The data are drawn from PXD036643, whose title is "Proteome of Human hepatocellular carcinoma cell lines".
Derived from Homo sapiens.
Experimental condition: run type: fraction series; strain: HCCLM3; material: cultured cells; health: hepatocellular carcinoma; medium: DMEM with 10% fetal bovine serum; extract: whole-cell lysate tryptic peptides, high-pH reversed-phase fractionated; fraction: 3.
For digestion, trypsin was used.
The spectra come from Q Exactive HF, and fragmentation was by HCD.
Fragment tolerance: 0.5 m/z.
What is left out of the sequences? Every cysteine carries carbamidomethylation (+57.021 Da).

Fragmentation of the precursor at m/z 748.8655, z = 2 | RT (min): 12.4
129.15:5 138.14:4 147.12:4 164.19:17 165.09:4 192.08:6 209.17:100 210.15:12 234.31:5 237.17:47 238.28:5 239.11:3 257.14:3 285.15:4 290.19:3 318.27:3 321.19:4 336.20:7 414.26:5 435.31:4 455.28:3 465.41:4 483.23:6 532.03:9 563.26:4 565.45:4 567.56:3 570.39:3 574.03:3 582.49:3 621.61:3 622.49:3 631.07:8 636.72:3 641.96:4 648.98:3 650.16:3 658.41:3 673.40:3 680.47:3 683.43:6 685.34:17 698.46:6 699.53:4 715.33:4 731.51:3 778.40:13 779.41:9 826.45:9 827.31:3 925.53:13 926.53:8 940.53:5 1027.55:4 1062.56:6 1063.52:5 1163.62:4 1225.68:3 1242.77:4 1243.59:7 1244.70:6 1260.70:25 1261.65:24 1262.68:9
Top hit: HVPTHFSQQNSSK
Est. probability: 99%
Modifications: none
Molecular formula: C64H97N21O21
Explained intensity: 57%
Protein match: Zinc finger protein AEBP2 (AEBP2, Q6ZN18)
Protein positions: 348-360
Organism: Homo sapiens
Precursor neutral mass: 1495.716 Da
Fragment matches:
147.12,y1
234.31,y2
321.19,y3
563.26,y5
778.40,y7
925.53,y8
1163.62,y10
582.49,y10(2+)
1260.70,y11
631.07,y11(2+)
680.47,y12(2+)
237.17,b2
129.15,y1-H2O
673.40,y6-H2O
1243.59,y11-NH3
209.17,a2
532.03,y9(2+) or b9(2+)
926.53,y8+i
1244.70,y11-NH3+i
1261.65,y11+i